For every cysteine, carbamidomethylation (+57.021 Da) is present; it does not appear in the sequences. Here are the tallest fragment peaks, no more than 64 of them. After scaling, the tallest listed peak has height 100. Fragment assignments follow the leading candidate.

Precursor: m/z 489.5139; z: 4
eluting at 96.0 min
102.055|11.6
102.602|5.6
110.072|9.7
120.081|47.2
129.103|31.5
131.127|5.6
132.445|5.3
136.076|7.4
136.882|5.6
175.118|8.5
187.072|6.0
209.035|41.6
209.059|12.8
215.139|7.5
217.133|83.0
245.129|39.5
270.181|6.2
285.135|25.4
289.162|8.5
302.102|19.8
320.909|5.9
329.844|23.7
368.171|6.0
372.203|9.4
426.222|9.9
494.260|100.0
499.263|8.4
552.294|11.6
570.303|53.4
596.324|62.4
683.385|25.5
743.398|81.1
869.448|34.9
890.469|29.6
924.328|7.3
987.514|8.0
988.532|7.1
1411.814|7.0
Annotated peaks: 175.118 y1 +R, 289.162 y2 +N, 426.222 y3 +H, 596.324 y5 +GL, 743.398 y6 +F, 372.203 y6^2, 890.469 y7 +F, 987.514 y8 +P, 494.260 y8^2, 329.844 y8^3, 285.135 b2 +FH, 499.263 b4 +TL, 570.303 b5 +A, 683.385 b6 +L, 869.448 b8 +EG, 368.171 b3-H2O, 552.294 b5-H2O, 187.072 int(EG), 215.139 int(TL), 217.133 int(PF-CO), 245.129 int(PF), 102.055 immonium E, 110.072 immonium H, 120.081 immonium F
Proposed peptide: FHTLALEGVPFFGLHNR - 99%
Modifications: none
Molecular formula: C93H135N25O22
Monoisotopic mass: 1954.0214 Da
Error: +2.6 ppm
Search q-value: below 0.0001

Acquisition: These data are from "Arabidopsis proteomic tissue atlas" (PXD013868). Sampled organism(s): Arabidopsis thaliana. Recorded for this sample: strain: Columbia-0; genotype: wild type. Proteins were digested with trypsin. Instrument: Q Exactive HF; fragmentation: HCD.